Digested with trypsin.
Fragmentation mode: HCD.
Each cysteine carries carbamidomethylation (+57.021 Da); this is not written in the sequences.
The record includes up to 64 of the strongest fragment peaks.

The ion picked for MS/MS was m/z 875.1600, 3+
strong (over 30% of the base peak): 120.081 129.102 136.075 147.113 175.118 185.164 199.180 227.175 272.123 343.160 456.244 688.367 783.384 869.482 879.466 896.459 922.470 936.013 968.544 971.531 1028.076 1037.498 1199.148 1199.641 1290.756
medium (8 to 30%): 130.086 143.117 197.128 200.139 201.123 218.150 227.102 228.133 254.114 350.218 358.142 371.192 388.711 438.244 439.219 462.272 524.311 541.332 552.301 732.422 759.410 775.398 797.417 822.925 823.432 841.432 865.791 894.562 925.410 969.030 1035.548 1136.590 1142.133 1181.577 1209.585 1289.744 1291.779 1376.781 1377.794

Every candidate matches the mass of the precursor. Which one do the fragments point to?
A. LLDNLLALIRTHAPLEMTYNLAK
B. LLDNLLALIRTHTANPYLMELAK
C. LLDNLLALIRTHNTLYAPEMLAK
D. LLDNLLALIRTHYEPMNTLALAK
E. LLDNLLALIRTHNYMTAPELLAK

LLDNLLALIRTHNTLYAPEMLAK, labeled C. In terms of matched b and y ions, the counts are 10 for A, 10 for B, 17 for C, 10 for D and 11 for E.

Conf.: confident
Annotation:
mz,ion
147.113,y1
218.150,y2
462.272,y4
688.367,y6
759.410,y7
922.470,y8
1035.548,y9
1136.590,y10
822.925,y14++
879.466,y15++
936.013,y16++
971.531,y17++
1028.076,y18++
1199.148,y21++
227.175,b2
456.244,b4
968.544,b17++
129.102,y1-H2O
130.086,y1-NH3
200.139,y2-H2O
201.123,y2-NH3
439.219,b4-NH3
552.301,b5-NH3
199.180,a2
869.482,prec-NH3+++
227.102,int PE
228.133,int NL
343.160,int LDN
358.142,int PEM
136.075,imm Y
823.432,y14++ M+1
1199.641,y21++ M+1